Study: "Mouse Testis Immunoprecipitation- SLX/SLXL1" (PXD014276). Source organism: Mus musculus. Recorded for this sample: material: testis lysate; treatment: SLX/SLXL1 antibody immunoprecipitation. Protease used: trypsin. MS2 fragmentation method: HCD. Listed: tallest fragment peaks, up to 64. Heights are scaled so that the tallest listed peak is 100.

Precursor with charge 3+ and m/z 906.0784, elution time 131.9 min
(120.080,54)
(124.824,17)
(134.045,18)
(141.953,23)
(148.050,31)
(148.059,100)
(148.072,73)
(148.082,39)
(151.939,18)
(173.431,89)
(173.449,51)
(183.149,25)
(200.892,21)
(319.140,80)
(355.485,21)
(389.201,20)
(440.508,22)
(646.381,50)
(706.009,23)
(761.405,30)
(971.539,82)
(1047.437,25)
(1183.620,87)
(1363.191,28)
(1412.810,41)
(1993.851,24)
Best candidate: QFDEESLESFSSM(ox)PDPIDPTTVTK
Est. probability: 60%
Peak assignments:
(120.080,54) immonium F
(124.824,17) unassigned
(134.045,18) unassigned
(141.953,23) unassigned
(148.050,31) unassigned
(148.059,100) unassigned
(148.072,73) unassigned
(148.082,39) unassigned
(151.939,18) unassigned
(173.431,89) unassigned
(173.449,51) unassigned
(183.149,25) unassigned
(200.892,21) unassigned
(319.140,80) unassigned
(355.485,21) unassigned
(389.201,20) unassigned
(440.508,22) unassigned
(646.381,50) y6
(706.009,23) unassigned
(761.405,30) y7
(971.539,82) y9
(1047.437,25) b9-H2O
(1183.620,87) y11
(1363.191,28) unassigned
(1412.810,41) unassigned
(1993.851,24) unassigned